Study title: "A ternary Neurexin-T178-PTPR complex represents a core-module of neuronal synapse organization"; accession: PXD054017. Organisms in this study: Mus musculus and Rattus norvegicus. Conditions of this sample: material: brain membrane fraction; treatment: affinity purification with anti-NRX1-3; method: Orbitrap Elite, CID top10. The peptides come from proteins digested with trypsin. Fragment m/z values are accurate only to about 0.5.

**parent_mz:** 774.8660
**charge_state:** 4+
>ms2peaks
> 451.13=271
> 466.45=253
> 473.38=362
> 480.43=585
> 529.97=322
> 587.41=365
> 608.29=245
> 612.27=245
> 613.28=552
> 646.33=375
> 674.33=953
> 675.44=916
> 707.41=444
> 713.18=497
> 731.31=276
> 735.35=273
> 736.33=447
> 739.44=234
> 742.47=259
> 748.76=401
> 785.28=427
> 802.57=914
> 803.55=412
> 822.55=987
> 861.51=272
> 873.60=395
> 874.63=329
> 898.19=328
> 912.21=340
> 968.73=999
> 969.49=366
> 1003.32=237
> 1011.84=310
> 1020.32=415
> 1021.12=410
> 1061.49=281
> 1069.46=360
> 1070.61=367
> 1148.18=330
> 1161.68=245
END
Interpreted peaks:
473.38,y5
587.41,y6
674.33,y7
802.57,y8
873.60,y9
1161.68,y12
898.19,y17²⁺
1020.32,y19²⁺
861.51,y24³⁺
822.55,b7
480.43,b8²⁺
529.97,b9²⁺
912.21,b15²⁺
968.73,b16²⁺
646.33,b16³⁺
742.47,b19³⁺
1148.18,b20²⁺
1003.32,b17-H2O²⁺
1069.46,y20²⁺ or b18²⁺
803.55,y8 iso1
Candidate peptides:
1. NRDEGSYHVDESRNYISNSAQSNGAVVK	0.99
Chemical formula: C127H198N42O49
Calculated monoisotopic mass: 3095.4293 Da
Intensity explained: 56%
Cleavages seen: 12 of 27
Neutral mass: 3095.435 Da